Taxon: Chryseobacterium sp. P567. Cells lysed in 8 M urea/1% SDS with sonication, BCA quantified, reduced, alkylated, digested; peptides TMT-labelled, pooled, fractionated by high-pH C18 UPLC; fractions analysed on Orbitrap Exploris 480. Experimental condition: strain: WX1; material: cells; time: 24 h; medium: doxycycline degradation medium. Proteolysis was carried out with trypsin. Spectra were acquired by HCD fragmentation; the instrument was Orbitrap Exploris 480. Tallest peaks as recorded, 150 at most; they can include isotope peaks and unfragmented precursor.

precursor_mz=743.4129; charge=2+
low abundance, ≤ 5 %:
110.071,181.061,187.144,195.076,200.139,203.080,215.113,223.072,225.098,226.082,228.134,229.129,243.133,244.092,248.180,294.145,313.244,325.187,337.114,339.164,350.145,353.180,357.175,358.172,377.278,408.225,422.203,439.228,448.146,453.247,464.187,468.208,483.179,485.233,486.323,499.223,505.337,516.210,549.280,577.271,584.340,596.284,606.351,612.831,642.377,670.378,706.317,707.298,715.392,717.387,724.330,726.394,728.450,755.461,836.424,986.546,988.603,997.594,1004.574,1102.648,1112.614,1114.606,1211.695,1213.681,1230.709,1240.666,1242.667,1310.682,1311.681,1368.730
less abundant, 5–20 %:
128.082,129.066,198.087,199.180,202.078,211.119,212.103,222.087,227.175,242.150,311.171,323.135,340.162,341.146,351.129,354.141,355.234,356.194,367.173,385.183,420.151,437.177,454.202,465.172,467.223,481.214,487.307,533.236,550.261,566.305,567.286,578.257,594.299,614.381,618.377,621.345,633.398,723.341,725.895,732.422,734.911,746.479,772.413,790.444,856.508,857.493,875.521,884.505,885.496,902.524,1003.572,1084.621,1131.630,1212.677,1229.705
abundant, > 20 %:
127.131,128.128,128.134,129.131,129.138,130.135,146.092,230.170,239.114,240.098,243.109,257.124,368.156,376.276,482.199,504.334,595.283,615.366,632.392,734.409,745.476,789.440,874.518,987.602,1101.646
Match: QQQNIEIQQK(tmt), very strong
Molecular formula: C60[13C]4H109N18[15N]O21 | Calculated mass: 1484.8150 Da | Mass error: -2.5 ppm | Matched intensity: 67% | Bond coverage: 8 of 9 | Order not shown by the fragments: none
Assigned peaks:
ion	m/z
y5	874.518
y3	632.392
y4	745.476
y1	376.276
y2	504.334
b2-17	240.098
tag reporter	127.131
tag reporter	128.128
b2-18	239.114
tag reporter	129.138
parent-18^2	734.409
tag ion	230.170
b2	257.124
tag reporter	130.135
b3-17	368.156
b4-17	482.199
y7	1101.646
tag reporter	128.134
b5-17	595.283
y6	987.602
tag reporter	129.131
internal-QN	243.109
y8	1229.705
y5-18	856.508
b4-18	481.214
b3-18	367.173
y5 M+1	875.521
y2-17	487.307
y8-17	1212.677
y5-17	857.493
y3-18	614.381
b6-18	723.341
parent-18^2 M+1	734.911
b5-18	594.299
y3 M+1	633.398
internal-IQ	242.150
y7-17	1084.621
y4 M+1	746.479
b3	385.183
internal-QNI	356.194
internal-NIE-18	339.164
b6-17	724.330
internal-NIE	357.175
y7 M+1	1102.648
internal-NI-28	200.139
y6 M+1	988.603
y2-18	486.323
internal-QNIE	485.233
y8-18^2	606.351
internal-NI	228.134
internal-IE	243.133
y2 M+1	505.337
y4-17	728.450
b5-17 M+1	596.284
internal-QN-28	215.113
b7-18	836.424
y8-18	1211.695
y8 M+1	1230.709
b4	499.223
y9-18^2	670.378
a2	229.129
y1 M+1	377.278
y8-17 M+1	1213.681